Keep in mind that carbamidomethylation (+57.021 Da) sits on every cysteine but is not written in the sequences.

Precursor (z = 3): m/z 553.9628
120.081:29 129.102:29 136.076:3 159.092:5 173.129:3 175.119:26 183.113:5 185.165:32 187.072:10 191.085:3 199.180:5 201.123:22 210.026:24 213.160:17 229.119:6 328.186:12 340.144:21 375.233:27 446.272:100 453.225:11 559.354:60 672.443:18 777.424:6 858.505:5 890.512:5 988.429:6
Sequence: VLDLGCGSGELLASLR
Conf.: almost certain, 99%
Modifications: only the fixed ones; Formula: C70H122N20O24S; Calculated monoisotopic mass: 1658.8662 Da; Precursor error: +0.2 ppm; From protein: Methionine biosynthesis protein MetW (metW, Q88CT2); Protein's organism: Pseudomonas putida; Order not fixed by the main ion series: V1-L2, L4-S8, G9-E10, S14-L15
Peaks accounted for: y(4) 446.272 | y(5) 559.354 | a(2) 185.165 | y(3) 375.233 | y(1) 175.119 | int SL 201.123 | y(6) 672.443 | b(2) 213.160 | b(3) 328.186 | int GE 187.072 | b(10) 988.429 | int LD 229.119 | y(8) 858.505 | int SL-H2O 183.113 | int SL-CO 173.129

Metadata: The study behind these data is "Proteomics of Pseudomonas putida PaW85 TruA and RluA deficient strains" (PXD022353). Sample species: Pseudomonas putida KT2440. Recorded for this sample: strain: PaW85 (KT2440 isogenic); material: whole cells; genotype: wild type; medium: M9 glucose + casamino acids; time: mid-log phase. Cleaved with trypsin. Tandem mass spectra were obtained on LTQ Orbitrap XL.